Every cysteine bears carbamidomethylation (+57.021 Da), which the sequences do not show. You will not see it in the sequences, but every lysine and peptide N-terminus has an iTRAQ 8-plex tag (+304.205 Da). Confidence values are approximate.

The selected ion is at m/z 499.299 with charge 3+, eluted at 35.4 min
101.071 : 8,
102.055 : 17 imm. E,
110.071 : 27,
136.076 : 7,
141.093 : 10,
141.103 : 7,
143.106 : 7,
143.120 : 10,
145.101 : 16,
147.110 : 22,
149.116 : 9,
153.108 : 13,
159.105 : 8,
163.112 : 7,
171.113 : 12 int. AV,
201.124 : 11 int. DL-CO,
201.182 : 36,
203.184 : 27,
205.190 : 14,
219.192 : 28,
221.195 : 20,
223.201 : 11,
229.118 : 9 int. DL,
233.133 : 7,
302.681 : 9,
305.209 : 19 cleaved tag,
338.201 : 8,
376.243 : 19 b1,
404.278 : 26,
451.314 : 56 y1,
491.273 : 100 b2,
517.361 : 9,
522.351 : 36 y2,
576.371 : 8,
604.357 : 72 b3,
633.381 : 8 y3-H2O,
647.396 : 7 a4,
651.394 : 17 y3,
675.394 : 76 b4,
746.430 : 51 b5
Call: ADLAAVEAK
Confidence in the match: 0.99
Mods: only the fixed ones; Monoisotopic mass: 1494.8867 Da; Matched intensity: 59%; Measured neutral mass: 1494.875 Da; Order not fixed by the main ion series: none

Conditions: Organism: Capra hircus. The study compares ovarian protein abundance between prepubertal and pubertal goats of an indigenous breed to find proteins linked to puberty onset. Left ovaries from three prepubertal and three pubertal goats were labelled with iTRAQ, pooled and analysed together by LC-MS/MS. Experimental condition: strain: Anhui white goat; material: ovary; itraq mix: prepubertal and pubertal ovaries. Proteins were subjected to digestion with trypsin. What were the spectra measured on? Q Exactive HF.